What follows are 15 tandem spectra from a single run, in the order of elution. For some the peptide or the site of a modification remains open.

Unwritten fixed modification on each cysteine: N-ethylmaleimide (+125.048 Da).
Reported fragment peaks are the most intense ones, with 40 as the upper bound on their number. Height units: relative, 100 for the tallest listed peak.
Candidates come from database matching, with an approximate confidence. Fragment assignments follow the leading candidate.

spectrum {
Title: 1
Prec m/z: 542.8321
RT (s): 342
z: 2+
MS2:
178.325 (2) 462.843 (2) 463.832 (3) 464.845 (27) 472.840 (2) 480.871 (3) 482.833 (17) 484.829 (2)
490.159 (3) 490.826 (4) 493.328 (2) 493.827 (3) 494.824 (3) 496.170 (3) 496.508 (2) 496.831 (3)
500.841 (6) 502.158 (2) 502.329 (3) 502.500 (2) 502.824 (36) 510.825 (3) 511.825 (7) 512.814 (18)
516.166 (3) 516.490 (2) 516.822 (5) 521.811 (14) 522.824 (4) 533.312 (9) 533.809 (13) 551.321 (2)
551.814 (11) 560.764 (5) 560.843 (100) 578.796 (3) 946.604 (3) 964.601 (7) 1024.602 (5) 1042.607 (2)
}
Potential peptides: no reliable match

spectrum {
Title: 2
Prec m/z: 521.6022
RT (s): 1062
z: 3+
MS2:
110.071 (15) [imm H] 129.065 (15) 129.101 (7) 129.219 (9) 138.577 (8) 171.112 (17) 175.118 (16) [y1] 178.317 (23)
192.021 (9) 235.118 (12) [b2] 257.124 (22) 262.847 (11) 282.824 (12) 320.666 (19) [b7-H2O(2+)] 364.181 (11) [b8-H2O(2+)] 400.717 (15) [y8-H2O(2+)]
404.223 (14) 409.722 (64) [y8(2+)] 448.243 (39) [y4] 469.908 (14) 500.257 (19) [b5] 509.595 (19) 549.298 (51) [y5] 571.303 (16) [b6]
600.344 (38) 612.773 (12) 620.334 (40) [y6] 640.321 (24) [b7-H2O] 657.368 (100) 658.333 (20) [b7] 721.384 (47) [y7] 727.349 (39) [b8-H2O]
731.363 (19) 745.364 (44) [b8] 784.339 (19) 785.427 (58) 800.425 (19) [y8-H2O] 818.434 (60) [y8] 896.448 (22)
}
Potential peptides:
- HPPPAASSPTATTATR, probability 99%
Molecular formula: C66H107N21O23; Protein match: Alpha/Beta hydrolase fold (FGENESH: predicted gene_1.489, A0A0K3C726); Position in protein: 669-684; Residues whose order the peaks leave open: H1-P2, P3-A5, T13-T15

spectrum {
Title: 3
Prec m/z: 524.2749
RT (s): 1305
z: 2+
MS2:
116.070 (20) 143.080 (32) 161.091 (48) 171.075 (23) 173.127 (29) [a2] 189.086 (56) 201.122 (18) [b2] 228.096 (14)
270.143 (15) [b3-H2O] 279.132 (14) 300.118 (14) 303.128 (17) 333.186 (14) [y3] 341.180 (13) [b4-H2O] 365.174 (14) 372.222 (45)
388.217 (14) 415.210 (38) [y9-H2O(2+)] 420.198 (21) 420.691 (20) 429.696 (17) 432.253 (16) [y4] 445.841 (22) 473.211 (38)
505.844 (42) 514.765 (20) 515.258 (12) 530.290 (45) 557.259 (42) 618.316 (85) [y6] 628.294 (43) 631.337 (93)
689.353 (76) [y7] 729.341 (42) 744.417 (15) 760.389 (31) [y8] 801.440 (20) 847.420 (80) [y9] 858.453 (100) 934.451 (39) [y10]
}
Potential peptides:
- LSSAAGEVGTR, probability 99%
Molecular formula: C42H74N14O17; Residues whose order the peaks leave open: G6-E7, G9-R11

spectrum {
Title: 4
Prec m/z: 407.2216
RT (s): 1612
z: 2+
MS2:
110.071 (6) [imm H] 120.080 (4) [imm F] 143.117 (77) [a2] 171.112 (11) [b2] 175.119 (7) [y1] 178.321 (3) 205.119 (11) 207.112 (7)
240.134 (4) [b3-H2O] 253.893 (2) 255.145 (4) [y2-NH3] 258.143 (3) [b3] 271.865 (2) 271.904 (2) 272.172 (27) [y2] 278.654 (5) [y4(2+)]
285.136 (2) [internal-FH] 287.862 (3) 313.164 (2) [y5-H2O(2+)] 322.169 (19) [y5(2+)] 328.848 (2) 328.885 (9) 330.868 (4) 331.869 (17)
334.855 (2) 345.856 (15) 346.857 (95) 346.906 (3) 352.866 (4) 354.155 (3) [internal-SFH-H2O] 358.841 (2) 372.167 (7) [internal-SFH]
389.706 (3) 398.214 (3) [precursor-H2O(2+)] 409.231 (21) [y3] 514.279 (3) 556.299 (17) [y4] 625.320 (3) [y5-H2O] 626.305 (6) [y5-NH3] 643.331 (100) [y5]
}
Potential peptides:
- GISFHPR, probability 85%
Molecular formula: C37H56N12O9; Residues whose order the peaks leave open: G1-I2

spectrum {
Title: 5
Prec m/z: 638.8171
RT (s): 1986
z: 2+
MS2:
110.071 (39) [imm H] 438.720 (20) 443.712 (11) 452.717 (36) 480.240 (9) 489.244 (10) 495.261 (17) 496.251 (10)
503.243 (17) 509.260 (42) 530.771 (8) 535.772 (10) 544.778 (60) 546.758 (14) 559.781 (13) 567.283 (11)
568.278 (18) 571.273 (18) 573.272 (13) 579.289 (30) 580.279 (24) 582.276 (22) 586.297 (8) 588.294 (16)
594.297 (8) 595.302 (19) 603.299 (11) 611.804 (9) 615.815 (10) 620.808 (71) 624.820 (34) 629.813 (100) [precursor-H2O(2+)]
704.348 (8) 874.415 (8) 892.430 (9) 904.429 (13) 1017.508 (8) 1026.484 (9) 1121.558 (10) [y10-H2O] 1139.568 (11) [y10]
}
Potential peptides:
- HVDATTDKAYR, probability 50%

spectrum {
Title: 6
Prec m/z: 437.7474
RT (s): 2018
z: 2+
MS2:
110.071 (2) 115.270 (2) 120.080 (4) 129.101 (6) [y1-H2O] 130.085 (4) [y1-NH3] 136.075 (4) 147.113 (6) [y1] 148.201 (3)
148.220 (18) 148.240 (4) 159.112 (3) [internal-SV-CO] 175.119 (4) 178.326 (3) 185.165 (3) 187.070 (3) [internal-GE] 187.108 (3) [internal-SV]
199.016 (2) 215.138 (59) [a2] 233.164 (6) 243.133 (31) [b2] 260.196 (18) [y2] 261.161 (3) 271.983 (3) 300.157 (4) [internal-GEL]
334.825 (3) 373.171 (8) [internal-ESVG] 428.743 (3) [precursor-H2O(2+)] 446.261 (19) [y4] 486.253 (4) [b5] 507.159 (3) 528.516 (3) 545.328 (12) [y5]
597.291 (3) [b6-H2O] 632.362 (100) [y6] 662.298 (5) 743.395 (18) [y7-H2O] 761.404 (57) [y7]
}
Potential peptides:
- IESVGELK, probability 98%
Molecular formula: C38H67N9O14; Residues whose order the peaks leave open: none

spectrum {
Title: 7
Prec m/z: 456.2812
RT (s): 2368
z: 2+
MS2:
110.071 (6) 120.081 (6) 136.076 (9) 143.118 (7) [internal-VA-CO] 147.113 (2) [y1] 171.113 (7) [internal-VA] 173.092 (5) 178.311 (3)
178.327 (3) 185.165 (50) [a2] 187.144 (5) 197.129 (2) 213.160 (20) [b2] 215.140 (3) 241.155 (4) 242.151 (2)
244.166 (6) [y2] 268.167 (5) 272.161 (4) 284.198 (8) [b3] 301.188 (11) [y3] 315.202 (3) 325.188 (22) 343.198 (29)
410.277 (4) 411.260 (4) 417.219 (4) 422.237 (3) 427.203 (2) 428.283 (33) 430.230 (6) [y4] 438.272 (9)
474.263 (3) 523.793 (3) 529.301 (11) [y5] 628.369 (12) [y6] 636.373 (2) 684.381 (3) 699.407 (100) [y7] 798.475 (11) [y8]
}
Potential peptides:
- LVAVVEGPK, probability 99%
Molecular formula: C42H74N10O12; Residues whose order the peaks leave open: none

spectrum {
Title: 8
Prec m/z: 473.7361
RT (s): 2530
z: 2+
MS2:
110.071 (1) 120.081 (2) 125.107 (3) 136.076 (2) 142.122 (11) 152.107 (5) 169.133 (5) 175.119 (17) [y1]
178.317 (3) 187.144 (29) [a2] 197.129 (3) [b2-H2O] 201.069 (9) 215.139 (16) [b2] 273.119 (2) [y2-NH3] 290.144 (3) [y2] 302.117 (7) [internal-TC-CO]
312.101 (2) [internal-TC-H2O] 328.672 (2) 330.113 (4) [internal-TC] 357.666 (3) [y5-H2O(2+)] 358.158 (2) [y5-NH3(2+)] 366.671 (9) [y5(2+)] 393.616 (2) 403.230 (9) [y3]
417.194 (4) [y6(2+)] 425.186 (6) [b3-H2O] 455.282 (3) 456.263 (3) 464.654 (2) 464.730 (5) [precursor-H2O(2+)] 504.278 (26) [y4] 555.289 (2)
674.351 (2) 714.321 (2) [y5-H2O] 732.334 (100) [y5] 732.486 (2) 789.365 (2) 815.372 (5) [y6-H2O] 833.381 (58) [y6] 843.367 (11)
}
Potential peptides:
- LTCTIDR, probability 98%
Molecular formula: C39H67N11O14S; Residues whose order the peaks leave open: none

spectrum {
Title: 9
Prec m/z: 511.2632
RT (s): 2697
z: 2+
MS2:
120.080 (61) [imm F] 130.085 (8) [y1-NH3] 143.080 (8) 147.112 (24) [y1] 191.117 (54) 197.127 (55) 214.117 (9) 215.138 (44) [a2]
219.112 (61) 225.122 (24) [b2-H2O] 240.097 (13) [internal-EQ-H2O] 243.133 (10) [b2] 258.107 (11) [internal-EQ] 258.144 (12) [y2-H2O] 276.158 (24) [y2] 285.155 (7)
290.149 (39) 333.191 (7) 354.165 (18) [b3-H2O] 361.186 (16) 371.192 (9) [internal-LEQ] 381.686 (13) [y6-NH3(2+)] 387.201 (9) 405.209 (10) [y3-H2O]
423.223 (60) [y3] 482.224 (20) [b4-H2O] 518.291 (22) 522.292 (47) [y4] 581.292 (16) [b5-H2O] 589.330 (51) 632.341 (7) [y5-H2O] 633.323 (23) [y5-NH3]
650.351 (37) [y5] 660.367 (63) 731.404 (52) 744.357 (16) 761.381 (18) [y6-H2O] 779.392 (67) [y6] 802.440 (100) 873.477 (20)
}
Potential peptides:
- ELEQVFEK, probability 99%
Molecular formula: C46H72N10O16; Residues whose order the peaks leave open: E1-L2
Probable second peptide in the scan: FAAAAALETR (2+, m/z 510.78): b2 219.11, b3 290.15, b4 361.19, y4 518.29, y5 589.33, y6 660.37, y7 731.40, y8 802.44, y9 873.48

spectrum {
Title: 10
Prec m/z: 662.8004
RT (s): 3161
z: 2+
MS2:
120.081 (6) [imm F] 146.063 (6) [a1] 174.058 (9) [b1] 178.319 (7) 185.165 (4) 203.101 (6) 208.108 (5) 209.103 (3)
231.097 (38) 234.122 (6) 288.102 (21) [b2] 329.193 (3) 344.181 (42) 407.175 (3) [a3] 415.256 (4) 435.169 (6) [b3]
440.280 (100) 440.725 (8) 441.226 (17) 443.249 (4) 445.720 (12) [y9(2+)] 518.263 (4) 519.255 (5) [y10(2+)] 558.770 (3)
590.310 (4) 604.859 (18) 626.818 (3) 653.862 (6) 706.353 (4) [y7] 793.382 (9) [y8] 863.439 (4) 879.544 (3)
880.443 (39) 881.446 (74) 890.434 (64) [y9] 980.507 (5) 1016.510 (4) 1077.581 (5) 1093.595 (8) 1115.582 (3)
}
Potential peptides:
- (ac)-MNFPSSTSAANR, probability 95%
Molecular formula: C54H85N17O20S; Residues whose order the peaks leave open: S6-R12

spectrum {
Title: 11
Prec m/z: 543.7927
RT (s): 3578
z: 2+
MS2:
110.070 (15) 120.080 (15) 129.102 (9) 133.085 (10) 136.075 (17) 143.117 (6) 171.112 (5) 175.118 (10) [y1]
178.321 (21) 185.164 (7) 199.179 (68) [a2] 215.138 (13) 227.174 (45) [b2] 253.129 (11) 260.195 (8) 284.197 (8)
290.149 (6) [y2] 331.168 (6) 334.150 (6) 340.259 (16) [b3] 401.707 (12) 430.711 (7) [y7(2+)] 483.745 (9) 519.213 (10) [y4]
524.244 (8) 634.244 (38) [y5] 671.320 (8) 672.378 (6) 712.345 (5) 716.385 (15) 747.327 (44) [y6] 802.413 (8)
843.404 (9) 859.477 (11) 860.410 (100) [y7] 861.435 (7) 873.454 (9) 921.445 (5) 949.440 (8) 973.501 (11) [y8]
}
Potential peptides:
- LILLDNDDR, probability 98%
Molecular formula: C46H79N13O17; Residues whose order the peaks leave open: N6-D7

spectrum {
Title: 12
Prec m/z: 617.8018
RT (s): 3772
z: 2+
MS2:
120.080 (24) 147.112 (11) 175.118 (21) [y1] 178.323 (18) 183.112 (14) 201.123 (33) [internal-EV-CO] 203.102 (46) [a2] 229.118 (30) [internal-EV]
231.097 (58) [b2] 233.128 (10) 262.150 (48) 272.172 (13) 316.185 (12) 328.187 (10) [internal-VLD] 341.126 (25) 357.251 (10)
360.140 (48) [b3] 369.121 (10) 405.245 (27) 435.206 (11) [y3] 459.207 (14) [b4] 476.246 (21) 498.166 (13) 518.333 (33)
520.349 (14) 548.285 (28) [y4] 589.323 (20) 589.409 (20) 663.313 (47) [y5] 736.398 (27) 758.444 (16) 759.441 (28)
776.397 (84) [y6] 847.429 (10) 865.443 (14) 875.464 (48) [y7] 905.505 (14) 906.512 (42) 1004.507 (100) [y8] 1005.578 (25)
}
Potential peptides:
- TEEVLDIMER, probability 99%
Molecular formula: C51H87N13O20S; Residues whose order the peaks leave open: T1-E2, M8-E9

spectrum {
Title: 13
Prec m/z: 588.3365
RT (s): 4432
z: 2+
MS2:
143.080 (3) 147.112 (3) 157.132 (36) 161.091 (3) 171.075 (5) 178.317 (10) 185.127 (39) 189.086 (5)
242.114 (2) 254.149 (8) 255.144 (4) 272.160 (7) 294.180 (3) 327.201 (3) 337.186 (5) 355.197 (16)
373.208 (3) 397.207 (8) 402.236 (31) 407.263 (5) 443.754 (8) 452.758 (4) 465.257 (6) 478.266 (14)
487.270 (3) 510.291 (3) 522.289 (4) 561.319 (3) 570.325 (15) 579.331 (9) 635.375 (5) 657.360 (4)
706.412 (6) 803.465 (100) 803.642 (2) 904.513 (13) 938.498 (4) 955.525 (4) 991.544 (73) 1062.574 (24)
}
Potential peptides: no peptide assigned

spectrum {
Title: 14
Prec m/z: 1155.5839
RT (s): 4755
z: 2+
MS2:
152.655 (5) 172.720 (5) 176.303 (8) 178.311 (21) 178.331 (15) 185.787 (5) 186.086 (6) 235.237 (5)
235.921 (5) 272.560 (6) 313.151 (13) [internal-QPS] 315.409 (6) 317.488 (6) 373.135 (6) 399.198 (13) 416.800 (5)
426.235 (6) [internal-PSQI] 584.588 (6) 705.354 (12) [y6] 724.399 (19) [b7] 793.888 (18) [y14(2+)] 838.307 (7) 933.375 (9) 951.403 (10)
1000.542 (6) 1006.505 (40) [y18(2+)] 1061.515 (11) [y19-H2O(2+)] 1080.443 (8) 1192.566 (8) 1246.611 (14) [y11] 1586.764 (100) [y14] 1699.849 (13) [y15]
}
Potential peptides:
- AVQPSQIPGWGAQWVTSNVER, probability 90%
Molecular formula: C103H156N30O31; Residues whose order the peaks leave open: A1-Q3, P4-Q6, P8-W10, G11-V15, T16-R21

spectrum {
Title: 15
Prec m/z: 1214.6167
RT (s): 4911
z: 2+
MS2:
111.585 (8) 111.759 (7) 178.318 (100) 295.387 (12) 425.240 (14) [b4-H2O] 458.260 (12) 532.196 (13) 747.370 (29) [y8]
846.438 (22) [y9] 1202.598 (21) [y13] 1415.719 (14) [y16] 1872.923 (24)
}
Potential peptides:
- DLTLLAQEEGGVDAAVVSGASNVGR, probability 60%

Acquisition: Organisms in this study: Yarrowia lipolytica and Rhodotorula toruloides. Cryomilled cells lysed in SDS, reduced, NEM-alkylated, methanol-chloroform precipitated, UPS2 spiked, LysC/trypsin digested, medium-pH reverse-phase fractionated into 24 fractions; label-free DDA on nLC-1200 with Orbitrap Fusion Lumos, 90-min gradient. Recorded for this sample: strain: IFO0880; material: cells; method: label-free data-dependent acquisition, Orbitrap Fusion Lumos. Digestion protease: trypsin. These are HCD spectra.